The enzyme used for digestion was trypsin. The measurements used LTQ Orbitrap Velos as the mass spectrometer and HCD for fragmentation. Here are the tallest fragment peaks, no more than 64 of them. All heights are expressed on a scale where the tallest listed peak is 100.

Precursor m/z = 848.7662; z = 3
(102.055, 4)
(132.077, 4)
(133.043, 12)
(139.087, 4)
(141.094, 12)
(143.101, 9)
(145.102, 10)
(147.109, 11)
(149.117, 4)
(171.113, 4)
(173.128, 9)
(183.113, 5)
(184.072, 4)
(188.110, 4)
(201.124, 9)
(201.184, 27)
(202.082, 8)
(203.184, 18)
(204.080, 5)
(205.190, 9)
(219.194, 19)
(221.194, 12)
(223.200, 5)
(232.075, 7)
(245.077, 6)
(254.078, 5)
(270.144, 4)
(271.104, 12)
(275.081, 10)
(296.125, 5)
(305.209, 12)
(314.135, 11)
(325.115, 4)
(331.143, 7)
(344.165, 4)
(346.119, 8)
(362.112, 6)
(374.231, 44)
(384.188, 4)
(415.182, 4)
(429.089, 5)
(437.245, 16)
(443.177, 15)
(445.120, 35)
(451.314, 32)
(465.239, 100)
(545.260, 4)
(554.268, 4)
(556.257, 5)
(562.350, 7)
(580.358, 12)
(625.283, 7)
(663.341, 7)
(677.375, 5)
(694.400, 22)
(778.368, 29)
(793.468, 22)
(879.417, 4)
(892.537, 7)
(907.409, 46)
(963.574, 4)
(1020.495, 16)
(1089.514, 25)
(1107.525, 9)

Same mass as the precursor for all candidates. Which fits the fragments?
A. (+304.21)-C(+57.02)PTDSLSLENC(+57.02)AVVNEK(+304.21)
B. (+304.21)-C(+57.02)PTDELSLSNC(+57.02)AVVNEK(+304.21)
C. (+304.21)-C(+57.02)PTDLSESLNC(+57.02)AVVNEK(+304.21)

Answer B: (+304.21)-C(+57.02)PTDELSLSNC(+57.02)AVVNEK(+304.21). Ion matches (b and y): 9 for A, 12 for B and 10 for C.

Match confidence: very strong
Assigned peaks: 102.055 [E immonium]; 133.043 [C(cam) immonium]; 171.113 [int(AV)]; 173.128 [int(LS-CO)]; 183.113 [int(LS-H2O)]; 184.072 [int(SN-H2O)]; 201.124 [int(LS)]; 202.082 [int(SN)]; 204.080 [int(C(+57.02)A-CO)]; 232.075 [int(C(+57.02)A)]; 245.077 [int(DE)]; 275.081 [int(NC(+57.02))]; 296.125 [int(PTD-H2O)]; 305.209 [intact tag]; 314.135 [int(PTD)]; 331.143 [int(C(+57.02)AV)]; 346.119 [int(TDE)]; 362.112 [int(SNC(+57.02))]; 437.245 [a1]; 443.177 [int(PTDE)]; 451.314 [y1]; 465.239 [b1]; 556.257 [int(PTDEL)]; 562.350 [y2-H2O]; 580.358 [y2]; 663.341 [b3]; 677.375 [y3-NH3]; 694.400 [y3]; 778.368 [b4]; 793.468 [y4]; 879.417 [a5]; 892.537 [y5]; 907.409 [b5]; 963.574 [y6]; 1020.495 [b6]; 1089.514 [b7-H2O]; 1107.525 [b7]